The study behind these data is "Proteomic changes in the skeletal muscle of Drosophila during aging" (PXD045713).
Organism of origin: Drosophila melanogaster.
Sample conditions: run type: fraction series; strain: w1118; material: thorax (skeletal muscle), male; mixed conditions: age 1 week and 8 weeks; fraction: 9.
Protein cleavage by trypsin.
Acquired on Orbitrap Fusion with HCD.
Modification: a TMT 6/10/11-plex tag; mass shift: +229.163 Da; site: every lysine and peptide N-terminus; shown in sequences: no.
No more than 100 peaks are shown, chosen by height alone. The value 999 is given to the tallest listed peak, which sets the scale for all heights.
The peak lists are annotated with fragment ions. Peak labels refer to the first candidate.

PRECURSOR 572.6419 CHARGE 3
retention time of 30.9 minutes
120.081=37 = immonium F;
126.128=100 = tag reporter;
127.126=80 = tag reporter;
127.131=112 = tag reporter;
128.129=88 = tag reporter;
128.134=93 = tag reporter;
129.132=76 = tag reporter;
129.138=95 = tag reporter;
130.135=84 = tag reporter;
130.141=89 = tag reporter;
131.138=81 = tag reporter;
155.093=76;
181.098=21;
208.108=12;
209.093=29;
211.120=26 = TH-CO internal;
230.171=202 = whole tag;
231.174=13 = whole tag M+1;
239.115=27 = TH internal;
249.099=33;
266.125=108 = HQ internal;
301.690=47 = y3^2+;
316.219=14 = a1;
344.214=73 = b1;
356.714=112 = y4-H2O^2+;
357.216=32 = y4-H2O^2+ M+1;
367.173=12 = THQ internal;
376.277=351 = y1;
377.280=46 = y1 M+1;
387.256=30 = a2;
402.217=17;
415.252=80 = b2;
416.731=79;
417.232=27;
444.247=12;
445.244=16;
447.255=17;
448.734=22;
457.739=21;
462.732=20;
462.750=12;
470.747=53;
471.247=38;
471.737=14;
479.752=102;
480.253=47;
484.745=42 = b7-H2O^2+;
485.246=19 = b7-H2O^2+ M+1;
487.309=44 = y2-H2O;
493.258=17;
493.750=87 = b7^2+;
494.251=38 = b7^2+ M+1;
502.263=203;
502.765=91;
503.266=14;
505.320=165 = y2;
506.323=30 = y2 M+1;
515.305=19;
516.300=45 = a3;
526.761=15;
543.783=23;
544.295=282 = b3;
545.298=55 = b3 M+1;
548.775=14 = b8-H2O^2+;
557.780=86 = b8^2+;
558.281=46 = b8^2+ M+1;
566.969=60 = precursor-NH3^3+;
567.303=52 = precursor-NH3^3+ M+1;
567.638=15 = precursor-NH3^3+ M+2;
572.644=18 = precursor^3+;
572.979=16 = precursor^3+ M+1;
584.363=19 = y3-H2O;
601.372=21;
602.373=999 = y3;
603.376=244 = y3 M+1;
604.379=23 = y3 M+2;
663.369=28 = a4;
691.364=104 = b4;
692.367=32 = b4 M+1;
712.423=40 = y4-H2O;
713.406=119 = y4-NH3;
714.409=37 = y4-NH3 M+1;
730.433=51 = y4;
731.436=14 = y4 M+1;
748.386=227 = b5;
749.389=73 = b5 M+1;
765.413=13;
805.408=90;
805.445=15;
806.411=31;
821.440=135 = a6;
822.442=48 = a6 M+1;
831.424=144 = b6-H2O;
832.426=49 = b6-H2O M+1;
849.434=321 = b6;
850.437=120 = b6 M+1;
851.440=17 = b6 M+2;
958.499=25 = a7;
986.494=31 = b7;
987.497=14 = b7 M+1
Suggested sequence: NAEFGTHQPEK (0.99)
PTMs: only the fixed ones | Molecular formula: C70[13C]8H120N18[15N]2O23 | Calculated monoisotopic mass: 1714.9044 Da | Error: -0.3 ppm | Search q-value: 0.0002 | Source protein: Ankyrin (Ank, Q24241) | Residues: 1524-1534